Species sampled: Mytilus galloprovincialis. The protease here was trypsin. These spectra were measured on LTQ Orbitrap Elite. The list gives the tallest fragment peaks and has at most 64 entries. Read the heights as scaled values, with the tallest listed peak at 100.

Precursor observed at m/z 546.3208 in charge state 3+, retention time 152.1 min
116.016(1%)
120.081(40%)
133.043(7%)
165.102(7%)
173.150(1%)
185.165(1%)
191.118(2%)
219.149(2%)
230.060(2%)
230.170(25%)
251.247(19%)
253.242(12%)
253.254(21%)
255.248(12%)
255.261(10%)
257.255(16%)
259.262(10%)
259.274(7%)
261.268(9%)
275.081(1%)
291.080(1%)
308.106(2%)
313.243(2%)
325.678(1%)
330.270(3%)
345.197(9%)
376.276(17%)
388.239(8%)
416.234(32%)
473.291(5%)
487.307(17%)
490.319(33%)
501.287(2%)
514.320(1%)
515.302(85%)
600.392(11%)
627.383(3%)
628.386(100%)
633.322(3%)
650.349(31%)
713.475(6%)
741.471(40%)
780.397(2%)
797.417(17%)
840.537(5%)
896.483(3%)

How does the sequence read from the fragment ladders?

With a charge of 3+, the precursor at m/z 546.3208 amounts to 1635.941 Da as a neutral molecule.

In the y series, reading runs from the C-terminus and begins at water plus a proton (19.018):
y1 376.276: +357.258 = K(+229.16)
y2 490.319: +114.043 = N
y3 650.349: +160.030 = C(+57.02)
y4 797.417: +147.068 = F
y5 896.483: +99.066 = V
Difference between MH+ and the last y ion: 740.46 = residues left unassigned

b series, read from the N-terminus, starting from a proton (1.007):
b1 345.197: +344.190 = D with the terminal +229.16
b2 416.234: +71.037 = A
b3 515.302: +99.068 = V
b4 628.386: +113.084 = L/I
b5 741.471: +113.085 = L/I
b6 840.537: +99.066 = V

With a calculated mass of 1635.942 Da, (tmt)-DAVLLVFC(cam)NK(tmt) is the matched peptide. The ladders do not distinguish L from I.

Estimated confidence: 0.99
Peaks accounted for:
immonium F 120.08
immonium C(cam) 133.04
intact tag 230.17
internal-C(cam)N 275.08
internal-FC(cam) 308.11
y3++ 325.68
b1 345.20
y1 376.28
a2 388.24
b2 416.23
y2-NH3 473.29
a3 487.31
y2 490.32
b3 515.30
a4 600.39
b4 628.39
y3-NH3 633.32
y3 650.35
a5 713.48
b5 741.47
y4-NH3 780.40
y4 797.42
b6 840.54
y5 896.48